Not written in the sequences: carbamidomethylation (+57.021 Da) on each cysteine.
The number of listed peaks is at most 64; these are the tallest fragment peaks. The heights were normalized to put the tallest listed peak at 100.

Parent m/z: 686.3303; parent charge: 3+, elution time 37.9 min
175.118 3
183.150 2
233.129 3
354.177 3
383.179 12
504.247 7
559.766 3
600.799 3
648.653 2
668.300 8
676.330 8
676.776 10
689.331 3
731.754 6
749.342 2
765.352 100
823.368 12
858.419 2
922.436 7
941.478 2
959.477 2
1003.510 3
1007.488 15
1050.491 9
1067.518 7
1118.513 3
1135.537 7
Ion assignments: 765.35 [y6+] | 1007.49 [y7+] | 383.18 [y6++] | 823.37 [b7+] | 1050.49 [b9+] | 668.30 [y5+] | 676.33 [b6+] | 922.44 [b8+] | 504.25 [y7++] | 1135.54 [y8+] | 1118.51 [y8-NH3+] | 175.12 [y1+] | 559.77 [y8-NH3++]
Best match: KVEGFDM[+15.9949]VQK[+114.0429]PSNYER
How sure: 0.90
Modifications: oxidation on M7 and a diglycine remnant of ubiquitin on K10 | Elemental formula: C88H137N25O30S | Share of listed intensity explained: 79% | Bond coverage: 7 of 15 | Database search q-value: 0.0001 | Taxon: Mus musculus | Precursor neutral mass: 2055.969 Da

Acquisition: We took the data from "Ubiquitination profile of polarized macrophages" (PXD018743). Organism(s): Mus musculus. The study profiles protein ubiquitination in mouse macrophages polarized by different stimuli. Macrophages treated with PBS (control), LPS (pro-inflammatory) or IL-4 (alternative stimulation) were subjected to ubiquitin-remnant (K-ε-GG) peptide enrichment and label-free LC-MS/MS, one run per condition. Experimental condition: material: macrophages; treatment: vehicle (PBS); extract: K-ε-GG ubiquitin remnant peptide enrichment. Proteins were digested with trypsin. The fragmentation method was HCD, and the measurements were made on Q Exactive.